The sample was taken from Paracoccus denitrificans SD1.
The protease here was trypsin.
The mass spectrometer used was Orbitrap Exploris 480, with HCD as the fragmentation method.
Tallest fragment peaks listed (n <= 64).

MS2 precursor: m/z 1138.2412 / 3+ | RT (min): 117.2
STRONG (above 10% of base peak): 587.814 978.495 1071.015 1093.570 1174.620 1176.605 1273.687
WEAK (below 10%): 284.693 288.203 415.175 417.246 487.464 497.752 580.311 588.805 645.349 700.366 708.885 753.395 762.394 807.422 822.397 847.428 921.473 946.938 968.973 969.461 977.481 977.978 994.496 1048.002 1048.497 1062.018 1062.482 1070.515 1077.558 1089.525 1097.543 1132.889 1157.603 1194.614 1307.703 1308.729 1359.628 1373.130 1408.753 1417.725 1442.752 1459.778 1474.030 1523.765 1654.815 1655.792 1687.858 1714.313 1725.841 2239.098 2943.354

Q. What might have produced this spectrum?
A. KGALTNDFFVTLTDMANNWVPVGNNLYEIR
Match probability: 99%
Other possibilities: none

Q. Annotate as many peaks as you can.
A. 288.203: y2 | 415.175: internal NNW | 417.246: y3 | 497.752: b9(2+) | 580.311: y4 | 587.814: y10(2+) | 588.805: b11-H2O(2+) | 645.349: b12-H2O(2+) | 700.366: b7 | 753.395: b14-H2O(2+) | 762.394: b14(2+) | 807.422: y6 | 847.428: b8 | 921.473: y7 | 968.973: b18-NH3(2+) | 977.481: b18(2+) | 977.978: b18(2+) isotope | 978.495: y8 | 994.496: b9 | 1062.018: b19-NH3(2+) | 1070.515: b19(2+) | 1071.015: b19(2+) isotope | 1077.558: y9 | 1093.570: b10 | 1157.603: y10-NH3 | 1174.620: y10 | 1176.605: b11-H2O | 1194.614: b11 | 1273.687: y11 | 1307.703: b12 | 1408.753: b13 | 1442.752: y12-NH3 | 1459.778: y12 | 1523.765: b14 | 1654.815: b15 | 1687.858: y14 | 1725.841: b16 | 2239.098: b20

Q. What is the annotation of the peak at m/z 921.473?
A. m/z 921.473: y7, the last 7 residues (NNLYEIR), charge 1+.

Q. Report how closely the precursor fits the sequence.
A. Error +2.8 ppm vs. calculated m/z 1138.2380.

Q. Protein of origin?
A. Catalase-peroxidase (katG, A1B4Z0), residues 635 to 664.